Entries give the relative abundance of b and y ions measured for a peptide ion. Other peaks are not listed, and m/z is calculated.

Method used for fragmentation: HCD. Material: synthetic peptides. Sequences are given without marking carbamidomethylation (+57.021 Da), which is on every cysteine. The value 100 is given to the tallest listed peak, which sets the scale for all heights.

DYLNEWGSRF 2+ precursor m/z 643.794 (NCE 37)
166.086;5 y1|279.098;71 b2|
322.187;7 y2|392.182;9 b3|
409.219;9 y3|466.241;73 y4|
652.320;100 y5|781.363;42 y6|
878.368;21 b7|895.406;99 y7|
1008.490;43 y8

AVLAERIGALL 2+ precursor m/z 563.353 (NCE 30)
132.102;18 y1|171.113;58 b2|
245.186;20 y2|284.197;24 b3|
355.234;8 b4|373.245;1 y4|
405.745;4 b8++|441.264;6 b9++|
478.300;10 y9++|486.329;2 y5|
640.378;12 b6|642.430;10 y6|
753.462;8 b7|771.472;38 y7|
810.483;8 b8|842.509;88 y8|
881.520;45 b9|955.594;100 y9|
994.604;17 b10

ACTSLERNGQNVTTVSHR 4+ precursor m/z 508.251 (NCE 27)
175.119;9 y1|232.075;41 b2|
300.167;9 y5++|350.690;18 y6++|
399.210;32 y3|498.278;23 y4|
559.256;9 b10++|566.627;18 y15+++|
599.326;55 y5|600.310;100 y16+++|
616.278;27 b11++|653.654;14 y17+++|
700.374;82 y6|749.379;9 y13++|
805.922;9 y14++|849.438;9 y15++

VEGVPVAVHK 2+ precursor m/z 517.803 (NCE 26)
147.113;1 y1|229.118;26 b2|
284.172;6 y2|286.140;28 b3|
325.703;5 y6++|383.240;1 y3|
385.208;20 b4|403.748;3 y8++|
454.277;2 y4|468.269;4 y9++|
650.398;100 y6|749.467;2 y7|
806.488;36 y8|888.494;1 b9|
935.531;5 y9

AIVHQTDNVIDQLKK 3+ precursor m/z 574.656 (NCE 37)
147.113;20 y1|185.128;34 b2|
275.208;40 y2|316.192;4 y5++|
372.734;4 y6++|383.198;3 b7++|
388.292;18 y3|421.256;25 b4|
440.220;5 b8++|489.754;3 b9++|
516.350;24 y4|549.314;31 b5|
631.377;97 y5|651.357;9 y11++|
719.886;9 y12++|744.461;86 y6|
765.389;40 b7|843.530;4 y7|
879.432;100 b8|978.500;37 b9|
1173.647;4 y10

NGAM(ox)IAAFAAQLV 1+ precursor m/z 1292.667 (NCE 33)
243.109;46 b3|390.144;100 b4|
503.228;34 b5|574.265;38 b6|
645.302;40 b7|792.371;17 b8|
863.408;27 b9

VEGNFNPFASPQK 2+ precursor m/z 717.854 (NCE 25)
147.113;6 y1|229.118;44 b2|
275.171;2 y2|286.140;8 b3|
372.224;38 y3|387.711;2 y7++|
400.183;12 b4|444.732;1 y8++|
459.256;38 y4|518.267;2 y9++|
530.293;12 y5|547.251;12 b5|
603.799;12 y11++|661.294;14 b6|
668.320;11 y12++|677.362;6 y6|
774.414;100 y7|888.457;45 y8|
905.415;1 b8|976.452;5 b9|
1035.526;20 y9|1063.484;4 b10|
1149.569;6 y10|1206.590;46 y11|
1288.596;1 b12|1335.633;4 y12

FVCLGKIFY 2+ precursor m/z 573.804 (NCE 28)
182.081;36 y1|247.144;50 b2|
329.150;24 y2|407.175;40 b3|
409.733;2 b7++|442.234;6 y3|
450.736;47 y7++|483.267;2 b8++|
500.270;9 y8++|520.259;5 b4|
570.329;5 y4|577.280;4 b5|
627.350;48 y5|705.375;8 b6|
740.434;32 y6|818.459;30 b7|
900.465;100 y7|965.528;17 b8|
999.533;5 y8